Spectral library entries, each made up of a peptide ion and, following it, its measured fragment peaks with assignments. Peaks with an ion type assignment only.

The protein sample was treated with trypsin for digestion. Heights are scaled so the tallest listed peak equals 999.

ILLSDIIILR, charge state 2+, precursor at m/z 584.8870
m/z = 175.119 height = 71 label = y1
m/z = 199.180 height = 566 label = a2
m/z = 227.175 height = 390 label = b2
m/z = 316.152 height = 61 label = internal LSD
m/z = 401.290 height = 45 label = y3
m/z = 429.234 height = 115 label = internal LLSD
m/z = 514.371 height = 78 label = y4
m/z = 542.321 height = 42 label = b5
m/z = 627.457 height = 182 label = y5
m/z = 742.480 height = 174 label = y6
m/z = 829.514 height = 677 label = y7
m/z = 942.596 height = 999 label = y8
m/z = 1055.683 height = 129 label = y9
How sure: 99%

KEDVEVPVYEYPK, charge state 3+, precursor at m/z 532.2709
m/z = 129.102 height = 912 label = y1-18
m/z = 136.075 height = 309 label = imm. Y
m/z = 240.134 height = 64 label = b2-18
m/z = 258.146 height = 71 label = b2
m/z = 407.231 height = 187 label = y3
m/z = 472.238 height = 220 label = b4
m/z = 583.271 height = 161 label = b5-18
m/z = 601.282 height = 572 label = b5
m/z = 652.300 height = 164 label = internal PVYEY
m/z = 699.338 height = 966 label = y5
m/z = 798.401 height = 368 label = y6
m/z = 895.457 height = 999 label = y7
How sure: 99%